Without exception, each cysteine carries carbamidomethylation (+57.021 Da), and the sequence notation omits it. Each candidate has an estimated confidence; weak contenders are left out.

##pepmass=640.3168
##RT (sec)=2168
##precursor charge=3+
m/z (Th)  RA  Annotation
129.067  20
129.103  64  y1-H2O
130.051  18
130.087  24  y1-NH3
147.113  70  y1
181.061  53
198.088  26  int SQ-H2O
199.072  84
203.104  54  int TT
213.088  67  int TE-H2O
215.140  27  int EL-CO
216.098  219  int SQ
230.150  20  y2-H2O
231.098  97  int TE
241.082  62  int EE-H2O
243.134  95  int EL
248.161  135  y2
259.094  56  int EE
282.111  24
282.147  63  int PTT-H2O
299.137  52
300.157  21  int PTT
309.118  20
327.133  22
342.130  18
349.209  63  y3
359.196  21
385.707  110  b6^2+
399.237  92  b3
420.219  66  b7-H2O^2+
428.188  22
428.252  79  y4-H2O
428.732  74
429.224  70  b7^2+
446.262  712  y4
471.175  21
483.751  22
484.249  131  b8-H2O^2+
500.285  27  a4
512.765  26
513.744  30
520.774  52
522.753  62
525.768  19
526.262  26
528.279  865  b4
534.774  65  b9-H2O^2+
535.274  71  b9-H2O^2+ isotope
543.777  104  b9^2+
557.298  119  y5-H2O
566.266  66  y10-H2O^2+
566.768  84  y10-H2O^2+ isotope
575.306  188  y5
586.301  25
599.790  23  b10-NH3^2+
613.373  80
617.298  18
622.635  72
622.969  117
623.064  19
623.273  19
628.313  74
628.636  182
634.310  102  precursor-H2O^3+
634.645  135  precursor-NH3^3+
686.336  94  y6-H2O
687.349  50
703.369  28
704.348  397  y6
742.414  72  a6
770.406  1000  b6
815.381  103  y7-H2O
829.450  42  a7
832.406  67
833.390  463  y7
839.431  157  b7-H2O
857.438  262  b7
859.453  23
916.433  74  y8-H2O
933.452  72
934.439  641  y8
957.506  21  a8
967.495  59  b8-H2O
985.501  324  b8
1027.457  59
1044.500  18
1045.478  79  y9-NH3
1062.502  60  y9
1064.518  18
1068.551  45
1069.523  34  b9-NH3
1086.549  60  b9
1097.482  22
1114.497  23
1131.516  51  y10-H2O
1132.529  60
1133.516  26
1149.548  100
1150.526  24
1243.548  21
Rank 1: RELEIESQTEEQ(deam)PTTK
Confidence: 0.99
PTMs: deamidation on Q12
Chemical formula: C79H131N21O34
Matched intensity: 81%
Bonds covered: 12 of 15
Protein: U3 small nucleolar RNA-associated protein 6 homolog (UTP6, Q9NYH9)
Position in protein: 280-295

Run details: Species: Homo sapiens. The peptides come from proteins digested with trypsin. These are HCD spectra.